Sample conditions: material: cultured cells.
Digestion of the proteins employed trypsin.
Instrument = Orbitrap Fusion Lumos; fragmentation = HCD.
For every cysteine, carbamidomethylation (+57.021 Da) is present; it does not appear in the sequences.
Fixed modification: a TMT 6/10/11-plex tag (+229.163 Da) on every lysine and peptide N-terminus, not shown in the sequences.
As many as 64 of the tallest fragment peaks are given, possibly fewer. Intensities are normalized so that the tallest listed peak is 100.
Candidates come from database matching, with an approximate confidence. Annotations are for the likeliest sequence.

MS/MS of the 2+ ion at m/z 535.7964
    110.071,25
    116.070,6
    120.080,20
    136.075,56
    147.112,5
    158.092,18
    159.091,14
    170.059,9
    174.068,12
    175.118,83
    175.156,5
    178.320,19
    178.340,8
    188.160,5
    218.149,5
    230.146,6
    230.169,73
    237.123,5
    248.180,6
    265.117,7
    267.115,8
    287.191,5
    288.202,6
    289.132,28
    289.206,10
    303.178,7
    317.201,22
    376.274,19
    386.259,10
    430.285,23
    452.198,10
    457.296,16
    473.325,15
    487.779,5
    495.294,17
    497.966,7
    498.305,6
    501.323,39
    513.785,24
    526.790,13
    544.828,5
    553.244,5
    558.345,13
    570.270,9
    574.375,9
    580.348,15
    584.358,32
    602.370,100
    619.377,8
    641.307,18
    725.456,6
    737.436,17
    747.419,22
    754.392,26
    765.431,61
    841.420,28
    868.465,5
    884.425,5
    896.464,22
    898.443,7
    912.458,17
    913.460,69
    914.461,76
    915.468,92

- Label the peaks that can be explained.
  y1 +R 175.118 | y4 +TYM 570.270 | y5 +A 641.307 | y6 +L 754.392 | b1 +S 317.201 | b2 +L 430.285 | b3 +A 501.323 | b4 +T 602.370 | b5 +Y 765.431 | b6 +M 896.464 | y1-NH3 158.092 | y2-NH3 289.132 | y3-NH3 452.198 | y4-NH3 553.244 | b4-H2O 584.358 | b5-H2O 747.419 | a1 289.206 | a3 473.325 | a4 574.375 | a5 737.436 | precursor-H2O++ 526.790 | internal-TY-CO 237.123 | internal-TY 265.117 | Y immonium 136.075 | tag ion 230.169

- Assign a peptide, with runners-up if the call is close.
  1. SLATYMR - almost certain

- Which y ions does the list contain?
  y1, y4, y5 and y6.

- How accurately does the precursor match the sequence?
  By calculation the m/z is 535.7969, which means an error of -1.0 ppm.